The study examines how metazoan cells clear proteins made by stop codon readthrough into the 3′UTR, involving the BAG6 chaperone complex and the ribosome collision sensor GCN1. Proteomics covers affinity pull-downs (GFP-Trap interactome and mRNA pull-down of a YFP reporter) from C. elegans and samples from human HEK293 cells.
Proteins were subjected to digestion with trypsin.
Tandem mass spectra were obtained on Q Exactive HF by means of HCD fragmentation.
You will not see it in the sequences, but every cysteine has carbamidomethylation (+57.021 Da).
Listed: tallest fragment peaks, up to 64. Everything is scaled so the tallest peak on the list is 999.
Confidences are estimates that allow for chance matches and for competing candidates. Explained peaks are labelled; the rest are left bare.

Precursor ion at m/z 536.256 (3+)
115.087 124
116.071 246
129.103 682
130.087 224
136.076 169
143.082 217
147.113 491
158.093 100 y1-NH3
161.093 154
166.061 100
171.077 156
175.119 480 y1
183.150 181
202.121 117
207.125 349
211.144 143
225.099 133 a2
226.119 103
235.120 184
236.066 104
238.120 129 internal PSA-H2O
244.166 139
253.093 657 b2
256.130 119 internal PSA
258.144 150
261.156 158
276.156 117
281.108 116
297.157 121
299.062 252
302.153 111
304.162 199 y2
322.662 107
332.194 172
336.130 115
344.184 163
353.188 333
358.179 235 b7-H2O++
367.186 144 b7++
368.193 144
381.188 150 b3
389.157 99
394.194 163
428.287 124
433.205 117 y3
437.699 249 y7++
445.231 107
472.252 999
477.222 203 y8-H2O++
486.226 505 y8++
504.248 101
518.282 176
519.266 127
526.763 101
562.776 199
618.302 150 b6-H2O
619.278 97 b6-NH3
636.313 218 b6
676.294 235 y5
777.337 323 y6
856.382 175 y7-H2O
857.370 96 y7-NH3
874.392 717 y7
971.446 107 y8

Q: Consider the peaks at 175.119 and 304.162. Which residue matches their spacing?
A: The peaks are 129.043 apart, matching glutamate (E) with residue mass 129.043.

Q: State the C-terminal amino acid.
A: R, arginine.

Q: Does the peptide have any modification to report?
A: None to report.

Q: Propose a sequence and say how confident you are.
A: DHKPSAPPTNEEER [high, 99%]

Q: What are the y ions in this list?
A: y1, y2, y3, y5, y6, y7 and y8.